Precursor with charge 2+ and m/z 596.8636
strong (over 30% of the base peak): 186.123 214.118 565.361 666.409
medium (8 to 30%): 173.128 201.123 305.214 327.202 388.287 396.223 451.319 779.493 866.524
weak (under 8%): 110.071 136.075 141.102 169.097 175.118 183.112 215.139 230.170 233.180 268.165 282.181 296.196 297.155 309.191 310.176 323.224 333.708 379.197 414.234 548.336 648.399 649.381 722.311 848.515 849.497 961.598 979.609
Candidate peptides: {"NVLSLTNK[TMTpro]": "99%"}
Mods: a TMTpro tag on K8
Calculated mass: 1191.7148 Da
Precursor error: -1.8 ppm
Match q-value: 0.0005
Source protein: Integrin beta-1 (ITGB1, P05556)
Residues: 221-228
Taxon: Homo sapiens
Observed mass: 1191.713 Da
Stretches of unproven order: N1-V2
Identified fragments: 173.128 (int. LS-CO) | 183.112 (int. LS-H2O) | 186.123 (a2+) | 201.123 (int. LS) | 214.118 (b2+) | 215.139 (int. LT) | 305.214 (whole tag) | 309.191 (b3-H2O+) | 310.176 (b3-NH3+) | 327.202 (b3+) | 396.223 (b4-H2O+) | 414.234 (b4+) | 451.319 (y1+) | 548.336 (y2-NH3+) | 565.361 (y2+) | 648.399 (y3-H2O+) | 649.381 (y3-NH3+) | 666.409 (y3+) | 779.493 (y4+) | 848.515 (y5-H2O+) | 849.497 (y5-NH3+) | 866.524 (y5+) | 961.598 (y6-H2O+) | 979.609 (y6+)

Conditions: Origin (species): Homo sapiens. Proteolysis: trypsin. Acquisition: HCD on Orbitrap Exploris 480.